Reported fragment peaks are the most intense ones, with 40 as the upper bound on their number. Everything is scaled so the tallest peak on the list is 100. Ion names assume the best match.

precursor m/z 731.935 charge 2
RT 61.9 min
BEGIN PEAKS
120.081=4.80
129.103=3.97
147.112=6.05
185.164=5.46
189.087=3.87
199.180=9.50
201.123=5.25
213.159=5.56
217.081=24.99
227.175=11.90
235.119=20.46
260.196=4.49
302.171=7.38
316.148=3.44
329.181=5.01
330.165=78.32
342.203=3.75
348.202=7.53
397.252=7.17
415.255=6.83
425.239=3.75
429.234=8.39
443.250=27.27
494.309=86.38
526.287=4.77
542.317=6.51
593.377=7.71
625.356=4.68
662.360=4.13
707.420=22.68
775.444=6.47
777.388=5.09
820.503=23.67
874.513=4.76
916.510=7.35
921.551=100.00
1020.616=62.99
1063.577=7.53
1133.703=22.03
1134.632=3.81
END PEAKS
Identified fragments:
mz,ion
129.103,y1-H2O+
147.112,y1+
185.164,internal LV-CO
189.087,a2+
199.180,internal IL-CO
201.123,internal VT
213.159,internal LV
217.081,b2+
227.175,internal IL
235.119,internal PH
260.196,y2+
302.171,a3+
329.181,internal TIN
330.165,b3+
342.203,internal DIL
348.202,internal PHI
397.252,y3+
415.255,a4+
425.239,b4-H2O+
443.250,b4+
494.309,y4+
542.317,b5+
593.377,y5+
625.356,b6-H2O+
707.420,y6+
820.503,y7+
921.551,y8+
1020.616,y9+
1133.703,y10+
Likeliest peptide: TDILVTINVPHIK - confident, 99%
Calculated monoisotopic mass: 1461.8555 Da
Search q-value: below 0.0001
Protein: Ran guanine nucleotide release factor (SMACR_05916, A0A8S8ZTW3)
Precursor neutral mass: 1461.855 Da

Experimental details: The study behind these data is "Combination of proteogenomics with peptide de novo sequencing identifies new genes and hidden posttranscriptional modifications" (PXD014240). Taxonomy: Sordaria macrospora. The sample: strain: R19027 (wild type); genotype: wild type; genome: PRJNA391581; material: mycelium; time: 7 days; medium: BMM liquid medium; method: trypsin digestion, pH 8. Proteolysis was carried out with trypsin.